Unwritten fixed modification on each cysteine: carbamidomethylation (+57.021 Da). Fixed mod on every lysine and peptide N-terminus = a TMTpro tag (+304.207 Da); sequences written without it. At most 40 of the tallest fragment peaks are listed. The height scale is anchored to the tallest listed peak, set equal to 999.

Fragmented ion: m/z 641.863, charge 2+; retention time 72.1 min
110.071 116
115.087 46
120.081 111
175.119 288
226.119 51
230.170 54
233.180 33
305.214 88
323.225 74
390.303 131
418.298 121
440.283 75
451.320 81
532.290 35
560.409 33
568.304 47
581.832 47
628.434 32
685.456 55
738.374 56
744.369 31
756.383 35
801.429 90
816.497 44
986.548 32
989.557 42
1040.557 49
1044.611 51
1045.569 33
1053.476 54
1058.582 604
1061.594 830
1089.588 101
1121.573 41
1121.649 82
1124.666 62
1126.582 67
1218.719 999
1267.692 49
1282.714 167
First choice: IMIAM(ox)LDR 0.45 / IM(ox)IAMLDR 0.45
Measured neutral mass: 1281.711 Da
Fragment assignments (top candidate): 175.119 is y1; 418.298 is b1; 801.429 is y7-CH4SO; 816.497 is b5-CH4SO; 1044.611 is b7-CH4SO; 390.303 is a1; 1282.714 is parent; 305.214 is intact tag

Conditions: The sample was sourced from Rattus norvegicus. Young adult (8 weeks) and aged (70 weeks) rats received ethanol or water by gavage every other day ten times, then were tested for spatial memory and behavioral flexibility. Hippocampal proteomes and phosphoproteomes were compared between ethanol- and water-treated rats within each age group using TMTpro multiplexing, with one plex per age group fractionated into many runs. Conditions of this sample: material: hippocampus; time: aged (70 weeks old at start); tmt mix: ethanol gavage and water gavage rats; fraction: 10. Enzyme used for proteolysis: trypsin. Acquired on Q Exactive HF.